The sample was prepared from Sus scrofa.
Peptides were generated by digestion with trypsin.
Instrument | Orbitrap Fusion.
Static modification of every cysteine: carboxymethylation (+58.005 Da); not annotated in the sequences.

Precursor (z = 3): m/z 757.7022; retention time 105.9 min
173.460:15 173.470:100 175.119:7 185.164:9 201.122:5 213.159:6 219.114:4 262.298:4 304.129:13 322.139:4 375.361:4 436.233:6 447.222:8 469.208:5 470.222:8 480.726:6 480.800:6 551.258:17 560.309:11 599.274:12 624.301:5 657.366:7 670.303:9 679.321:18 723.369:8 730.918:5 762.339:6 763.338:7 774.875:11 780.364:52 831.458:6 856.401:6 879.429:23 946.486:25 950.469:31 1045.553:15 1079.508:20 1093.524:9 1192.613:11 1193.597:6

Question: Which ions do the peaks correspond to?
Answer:
175.119: y1
185.164: a2
201.122: int VT
213.159: b2
219.114: int AF
436.233: y3
447.222: int VAFE
470.222: int PSN[+0.9840]AV
551.258: y4
560.309: b5
679.321: y5
723.369: b6
762.339: y6-H2O
763.338: y6-NH3
774.875: y14²⁺
780.364: y6
856.401: y15²⁺
879.429: y7
950.469: y8
1079.508: y9
1093.524: b10

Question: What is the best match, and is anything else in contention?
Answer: LVAFEYPSN[+0.9840]AVEAVTQDNFR, probability 95%

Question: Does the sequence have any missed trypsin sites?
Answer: None were missed.